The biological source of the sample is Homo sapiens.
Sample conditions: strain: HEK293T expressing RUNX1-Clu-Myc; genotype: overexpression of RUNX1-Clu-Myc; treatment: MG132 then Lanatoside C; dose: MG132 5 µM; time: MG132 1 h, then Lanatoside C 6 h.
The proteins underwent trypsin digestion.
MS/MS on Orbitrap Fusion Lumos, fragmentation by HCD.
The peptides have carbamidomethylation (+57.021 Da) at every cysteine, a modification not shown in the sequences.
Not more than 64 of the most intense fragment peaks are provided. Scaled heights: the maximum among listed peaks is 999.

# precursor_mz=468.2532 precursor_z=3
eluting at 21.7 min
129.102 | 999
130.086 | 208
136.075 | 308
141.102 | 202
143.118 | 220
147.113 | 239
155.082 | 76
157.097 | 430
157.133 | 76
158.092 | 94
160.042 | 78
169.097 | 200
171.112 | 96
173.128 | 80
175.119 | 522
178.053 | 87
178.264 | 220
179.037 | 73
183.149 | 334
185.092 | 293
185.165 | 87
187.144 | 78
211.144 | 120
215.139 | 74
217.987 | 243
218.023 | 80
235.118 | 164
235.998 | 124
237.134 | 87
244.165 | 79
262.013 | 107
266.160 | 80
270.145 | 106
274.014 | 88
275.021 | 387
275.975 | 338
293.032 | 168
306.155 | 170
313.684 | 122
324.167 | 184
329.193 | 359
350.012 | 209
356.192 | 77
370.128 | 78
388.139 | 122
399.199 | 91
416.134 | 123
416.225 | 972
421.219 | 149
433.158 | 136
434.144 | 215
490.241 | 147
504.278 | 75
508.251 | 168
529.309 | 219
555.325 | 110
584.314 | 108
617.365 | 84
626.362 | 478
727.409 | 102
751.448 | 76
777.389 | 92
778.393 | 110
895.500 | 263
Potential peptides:
- SPSVHPATPISPGR | confident, 99%
PTMs: none; Calculated mass: 1401.7365 Da; Precursor mass error: +0.9 ppm; Matched intensity: 40%; Protein: Runt-related transcription factor 1 (RUNX1, Q01196); Position in protein: 266-279; Protein's organism: Homo sapiens; Cleavage: one end was not made by the enzyme; Order not shown by the fragments: S1-P2, S3-H5, P6-A7, P12-G13
Fragment matches:
157.097	a2
158.092	y1-NH3
175.119	y1
185.092	b2
270.145	PAT internal
306.155	HPA internal
313.684	y6 2+
324.167	SVH internal
329.193	y3
399.199	y4-NH3
416.225	y4
421.219	PSVH internal
490.241	b5-H2O
508.251	b5
529.309	y5
626.362	y6
727.409	y7
777.389	b8
895.500	y9